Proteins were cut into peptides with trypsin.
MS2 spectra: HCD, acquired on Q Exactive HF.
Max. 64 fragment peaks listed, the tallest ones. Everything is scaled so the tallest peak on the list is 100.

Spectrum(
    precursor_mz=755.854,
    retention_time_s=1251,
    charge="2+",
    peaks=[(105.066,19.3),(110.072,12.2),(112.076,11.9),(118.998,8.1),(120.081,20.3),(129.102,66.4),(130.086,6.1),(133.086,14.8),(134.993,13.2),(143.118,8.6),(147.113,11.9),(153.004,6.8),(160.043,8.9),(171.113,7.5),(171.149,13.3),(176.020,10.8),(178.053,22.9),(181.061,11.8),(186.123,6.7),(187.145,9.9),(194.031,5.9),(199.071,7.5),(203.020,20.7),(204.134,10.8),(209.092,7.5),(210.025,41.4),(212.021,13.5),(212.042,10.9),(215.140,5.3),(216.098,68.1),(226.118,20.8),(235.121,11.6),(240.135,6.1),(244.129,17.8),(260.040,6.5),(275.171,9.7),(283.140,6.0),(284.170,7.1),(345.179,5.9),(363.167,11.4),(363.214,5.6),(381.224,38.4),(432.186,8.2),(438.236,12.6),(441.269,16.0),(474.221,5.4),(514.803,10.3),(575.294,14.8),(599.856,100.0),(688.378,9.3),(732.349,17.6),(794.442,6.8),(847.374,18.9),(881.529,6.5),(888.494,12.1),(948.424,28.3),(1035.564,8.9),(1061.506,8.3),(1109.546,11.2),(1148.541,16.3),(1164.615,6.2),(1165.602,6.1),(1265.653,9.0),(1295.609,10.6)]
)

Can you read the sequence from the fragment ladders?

The precursor has m/z 755.854 and charge 2+, which gives a neutral mass of 1509.693 Da.

y series from the C-terminal end, starting value H2O + H+ (19.018):
y1 147.113: +128.095 = K
y2 284.170: +137.057 = H
y3 381.224: +97.054 = P
y ion 732.349: +351.125 = a gap of unknown composition
y ion 847.374: +115.025 = maybe D
y ion 948.424: +101.050 = T
y ion 1061.506: +113.082 = L/I
y ion 1148.541: +87.035 = S
y ion 1295.609: +147.068 = F
MH+ - last y ion: 215.09 = a gap that could be N + T, or Q + S

The b series is read from the N-terminus and starts from a proton (1.007):
b2 216.098: +215.091 = a gap that could be N + T, or Q + S
b3 363.167: +147.069 = F

Combined: {215.091}FSLT{115.025}{351.125}PHK. These steps give only the mass of each gap. Leu and Ile weigh the same, so both are written L.

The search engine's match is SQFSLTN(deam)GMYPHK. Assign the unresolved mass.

215.091: SQ, 215.091 by calculation
115.025: N(deam), 115.027 by calculation
351.125: GMY, 351.125 by calculation
Peptide mass: 1509.692 Da (calculated).

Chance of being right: 99%
Marked peaks:
imm(H): 110.07
imm(F): 120.08
y1-H2O: 129.10
y1-NH3: 130.09
y1: 147.11
b2-NH3: 199.07
b2: 216.10
y2: 284.17
b3: 363.17
y3-H2O: 363.21
y3: 381.22
b4-H2O: 432.19
y6: 732.35
y7: 847.37
y8: 948.42
y9: 1061.51
y10: 1148.54
y11: 1295.61